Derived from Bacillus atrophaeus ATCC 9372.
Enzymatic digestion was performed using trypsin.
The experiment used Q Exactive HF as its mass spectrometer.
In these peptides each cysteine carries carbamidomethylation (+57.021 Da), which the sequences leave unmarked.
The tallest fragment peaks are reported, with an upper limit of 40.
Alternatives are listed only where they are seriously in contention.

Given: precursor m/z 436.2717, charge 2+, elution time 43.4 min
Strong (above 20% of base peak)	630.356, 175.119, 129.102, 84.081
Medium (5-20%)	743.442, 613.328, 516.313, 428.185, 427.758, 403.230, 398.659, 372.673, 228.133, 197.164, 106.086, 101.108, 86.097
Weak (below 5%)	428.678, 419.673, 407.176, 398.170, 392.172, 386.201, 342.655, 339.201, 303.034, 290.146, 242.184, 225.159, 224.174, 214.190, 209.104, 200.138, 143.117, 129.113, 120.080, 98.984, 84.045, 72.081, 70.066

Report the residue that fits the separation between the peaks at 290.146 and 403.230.
Spacing 113.084 -> leucine or isoleucine (L/I), residue mass 113.084.

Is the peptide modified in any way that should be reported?
No, there is none to report.

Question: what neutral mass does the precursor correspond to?
870.529 Da, from (m/z − 1.00728) × 2.

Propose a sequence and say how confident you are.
{"KLNILDR": 0.99}

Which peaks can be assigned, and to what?
immonium K-NH3 (84.08), immonium L/I (86.10), a1 (101.11), immonium R (129.11), y1 (175.12), a2 (214.19), b2-H2O (224.17), b2-NH3 (225.16), b2 (242.18), y2 (290.15), b3-NH3 (339.20), y3-NH3 (386.20), y3 (403.23), parent-NH3 2+ (427.76), y4 (516.31), y5-NH3 (613.33), y5 (630.36), y6 (743.44)